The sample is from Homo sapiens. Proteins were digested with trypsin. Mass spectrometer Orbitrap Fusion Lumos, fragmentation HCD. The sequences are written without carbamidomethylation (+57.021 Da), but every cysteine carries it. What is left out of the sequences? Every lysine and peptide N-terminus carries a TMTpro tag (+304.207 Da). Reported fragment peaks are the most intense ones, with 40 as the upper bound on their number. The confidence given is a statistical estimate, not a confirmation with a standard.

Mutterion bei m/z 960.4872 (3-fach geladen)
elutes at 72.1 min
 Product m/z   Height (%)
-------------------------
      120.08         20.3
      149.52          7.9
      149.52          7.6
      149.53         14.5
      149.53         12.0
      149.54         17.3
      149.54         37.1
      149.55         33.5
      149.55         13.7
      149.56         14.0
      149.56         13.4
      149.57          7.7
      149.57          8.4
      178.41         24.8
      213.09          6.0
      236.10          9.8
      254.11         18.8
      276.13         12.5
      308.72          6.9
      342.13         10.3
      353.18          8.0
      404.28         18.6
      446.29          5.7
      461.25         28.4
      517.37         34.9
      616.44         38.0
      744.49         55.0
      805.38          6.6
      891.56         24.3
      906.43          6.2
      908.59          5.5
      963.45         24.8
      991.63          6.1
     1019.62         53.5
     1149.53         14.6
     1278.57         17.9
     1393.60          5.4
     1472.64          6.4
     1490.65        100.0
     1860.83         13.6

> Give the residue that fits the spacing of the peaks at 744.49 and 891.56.
Observed 147.07, residue mass 147.07, matched to phenylalanine (F).

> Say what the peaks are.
{"461.25": "y4", "805.38": "y7", "906.43": "y8", "963.45": "y9", "1149.53": "y10", "1278.57": "y11", "1393.60": "y12", "1490.65": "y13", "1860.83": "y17", "404.28": "b1", "517.37": "b2", "616.44": "b3", "744.49": "b4", "891.56": "b5", "1019.62": "b6", "1472.64": "y13-H2O", "991.63": "a6", "213.09": "internal PD", "276.13": "internal QF", "342.13": "internal PDE", "120.08": "immonium F"}

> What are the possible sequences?
VIVQFQPSSVPDEWGTTQDGQTR (confidence 99%)

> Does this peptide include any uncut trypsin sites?
There are none.

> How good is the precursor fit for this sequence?
The theoretical m/z is 960.4880, which gives an error of -0.8 ppm.

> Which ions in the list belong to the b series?
b1, b2, b3, b4, b5 and b6.